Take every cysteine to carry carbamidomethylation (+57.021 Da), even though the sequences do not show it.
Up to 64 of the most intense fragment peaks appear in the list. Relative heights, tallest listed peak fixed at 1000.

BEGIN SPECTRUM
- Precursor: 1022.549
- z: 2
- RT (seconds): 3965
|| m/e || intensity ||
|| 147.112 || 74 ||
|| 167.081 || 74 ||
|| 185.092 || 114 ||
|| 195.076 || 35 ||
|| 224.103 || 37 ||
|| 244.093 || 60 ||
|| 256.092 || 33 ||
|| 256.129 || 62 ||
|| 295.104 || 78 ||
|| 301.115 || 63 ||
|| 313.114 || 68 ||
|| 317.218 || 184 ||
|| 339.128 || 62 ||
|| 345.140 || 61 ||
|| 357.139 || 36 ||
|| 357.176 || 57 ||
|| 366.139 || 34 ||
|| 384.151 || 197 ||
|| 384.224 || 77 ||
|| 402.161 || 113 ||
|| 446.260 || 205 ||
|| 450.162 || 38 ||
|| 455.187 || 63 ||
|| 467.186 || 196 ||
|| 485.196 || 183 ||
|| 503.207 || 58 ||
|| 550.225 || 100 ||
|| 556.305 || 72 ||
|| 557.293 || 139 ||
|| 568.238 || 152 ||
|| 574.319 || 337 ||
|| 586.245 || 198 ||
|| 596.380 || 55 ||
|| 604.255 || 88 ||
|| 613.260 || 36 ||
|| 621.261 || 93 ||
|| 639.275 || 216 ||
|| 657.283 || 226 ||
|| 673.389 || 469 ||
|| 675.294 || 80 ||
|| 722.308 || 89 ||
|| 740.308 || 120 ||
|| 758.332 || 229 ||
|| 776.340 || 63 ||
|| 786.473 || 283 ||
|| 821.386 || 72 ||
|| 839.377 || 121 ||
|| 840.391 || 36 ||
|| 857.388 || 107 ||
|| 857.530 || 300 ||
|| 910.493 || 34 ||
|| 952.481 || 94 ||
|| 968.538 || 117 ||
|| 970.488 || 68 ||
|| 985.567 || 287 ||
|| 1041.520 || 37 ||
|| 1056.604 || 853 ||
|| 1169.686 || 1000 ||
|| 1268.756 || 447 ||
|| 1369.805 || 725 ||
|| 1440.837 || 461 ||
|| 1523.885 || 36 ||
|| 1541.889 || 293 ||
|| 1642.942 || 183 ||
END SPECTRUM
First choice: AGDGTTTATVLAQAIVQEGLK, probability 99%
PTMs: none
Molecular formula: C87H150N24O32
Matched intensity: 75%
Bond coverage: 16 of 20
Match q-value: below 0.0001
Source protein: Chaperonin GroEL (groEL, B8H163)
Species: Caulobacter vibrioides
Order taken from the database: A1-D3, Q13-A14, G19-L20
Fragment assignments: 147.112 [y1], 317.218 [y3], 446.260 [y4], 574.319 [y5], 673.389 [y6], 786.473 [y7], 985.567 [y9], 1056.604 [y10], 1169.686 [y11], 1268.756 [y12], 1369.805 [y13], 1440.837 [y14], 1541.889 [y15], 1642.942 [y16], 244.093 [b3], 301.115 [b4], 402.161 [b5], 503.207 [b6], 604.255 [b7], 675.294 [b8], 776.340 [b9], 556.305 [y5-H2O], 557.293 [y5-NH3], 968.538 [y9-NH3], 1523.885 [y15-H2O], 384.151 [b5-H2O], 485.196 [b6-H2O], 586.245 [b7-H2O], 657.283 [b8-H2O], 758.332 [b9-H2O], 970.488 [b11-H2O], 1041.520 [b12-H2O], 357.176 [internal-VQE], 384.224 [internal-LAQA]

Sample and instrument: Organism: Caulobacter vibrioides. Recorded for this sample: strain: NA1000 derivative; material: cells; extract: anti-FLAG co-immunoprecipitation after formaldehyde crosslinking. The proteins were cleaved with trypsin. Data were collected with HCD fragmentation on Q Exactive Plus.